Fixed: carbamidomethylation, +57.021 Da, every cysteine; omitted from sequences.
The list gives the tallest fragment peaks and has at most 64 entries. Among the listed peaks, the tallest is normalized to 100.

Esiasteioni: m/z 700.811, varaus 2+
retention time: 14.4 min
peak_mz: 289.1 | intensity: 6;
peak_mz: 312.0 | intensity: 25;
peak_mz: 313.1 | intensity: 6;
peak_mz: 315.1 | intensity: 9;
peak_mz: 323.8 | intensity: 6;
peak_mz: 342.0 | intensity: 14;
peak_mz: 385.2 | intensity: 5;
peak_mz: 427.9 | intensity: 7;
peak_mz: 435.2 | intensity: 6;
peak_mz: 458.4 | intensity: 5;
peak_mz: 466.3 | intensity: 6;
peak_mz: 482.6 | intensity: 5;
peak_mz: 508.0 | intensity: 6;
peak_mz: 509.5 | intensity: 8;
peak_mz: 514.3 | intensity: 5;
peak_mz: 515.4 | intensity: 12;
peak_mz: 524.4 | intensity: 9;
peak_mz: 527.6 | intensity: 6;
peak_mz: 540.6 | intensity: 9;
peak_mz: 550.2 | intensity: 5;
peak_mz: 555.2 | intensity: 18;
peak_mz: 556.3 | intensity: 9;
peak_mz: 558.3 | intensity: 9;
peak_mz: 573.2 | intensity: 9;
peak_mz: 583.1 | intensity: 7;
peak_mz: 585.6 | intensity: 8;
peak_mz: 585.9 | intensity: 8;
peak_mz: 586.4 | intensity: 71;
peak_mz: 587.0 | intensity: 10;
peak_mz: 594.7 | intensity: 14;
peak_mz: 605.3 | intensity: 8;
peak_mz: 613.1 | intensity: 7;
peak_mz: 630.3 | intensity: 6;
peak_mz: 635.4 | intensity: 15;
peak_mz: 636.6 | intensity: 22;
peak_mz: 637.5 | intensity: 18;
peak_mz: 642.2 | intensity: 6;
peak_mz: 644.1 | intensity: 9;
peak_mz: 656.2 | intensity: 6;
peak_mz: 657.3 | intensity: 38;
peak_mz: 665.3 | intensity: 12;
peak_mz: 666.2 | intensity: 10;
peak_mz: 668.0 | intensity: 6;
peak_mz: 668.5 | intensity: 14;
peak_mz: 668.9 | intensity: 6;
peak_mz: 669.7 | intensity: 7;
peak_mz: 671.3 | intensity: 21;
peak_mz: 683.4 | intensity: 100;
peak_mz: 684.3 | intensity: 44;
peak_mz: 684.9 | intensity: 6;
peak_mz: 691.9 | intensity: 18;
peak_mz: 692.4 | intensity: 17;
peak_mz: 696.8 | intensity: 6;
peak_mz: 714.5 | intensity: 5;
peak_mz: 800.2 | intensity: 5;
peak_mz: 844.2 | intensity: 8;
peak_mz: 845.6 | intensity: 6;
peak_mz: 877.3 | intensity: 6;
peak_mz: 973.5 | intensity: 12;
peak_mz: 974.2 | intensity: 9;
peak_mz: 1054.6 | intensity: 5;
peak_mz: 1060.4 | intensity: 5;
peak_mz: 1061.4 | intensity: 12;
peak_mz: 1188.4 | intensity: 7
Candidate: LVQSECEGADHR 0.99
Modifications: only the fixed ones | Chemical formula: C55H89N19O22S | Calculated mass: 1399.6150 Da | Share of listed intensity explained: 21% | Cleavages seen: 8 of 11 | From protein: MIR domain-containing protein (AB1Y20_000761, A0AB34K5R9) | Position in protein: 1996-2007
Fragment ions:
ion	m/z
y2	312.0
y5	555.2
y5 M+1	556.3
y10++	594.7
y6	684.3
prec-H2O++	691.9
y7	844.2
y8	973.5
b9	974.2
y9	1060.4
y10	1188.4

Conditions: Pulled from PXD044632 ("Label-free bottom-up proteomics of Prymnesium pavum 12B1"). The sample was taken from Prymnesium parvum. The proteins had been digested by trypsin. Which instrument and fragmentation? Orbitrap Fusion and CID. Fragments were measured at unit resolution, so match them within 0.5 m/z.